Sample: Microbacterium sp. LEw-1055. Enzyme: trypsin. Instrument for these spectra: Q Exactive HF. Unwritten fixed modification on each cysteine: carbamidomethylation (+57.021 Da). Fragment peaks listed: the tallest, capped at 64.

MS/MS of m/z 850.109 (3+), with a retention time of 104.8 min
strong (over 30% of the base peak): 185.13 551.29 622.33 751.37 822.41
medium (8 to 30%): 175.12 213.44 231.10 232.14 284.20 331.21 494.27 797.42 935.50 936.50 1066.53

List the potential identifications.
IAVPNKGSLAETATEMLAEAGYVGR
Match confidence: 0.99
Could also be: none

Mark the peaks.
175.12 (y1), 232.14 (y2), 331.21 (y3), 494.27 (y4), 551.29 (y5), 622.33 (y6), 751.37 (y7), 822.41 (y8), 935.50 (y9), 1066.53 (y10), 185.13 (b2), 284.20 (b3), 231.10 (int(ET)), 936.50 (y9 13C)

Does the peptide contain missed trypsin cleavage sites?
1 skipped, after K6.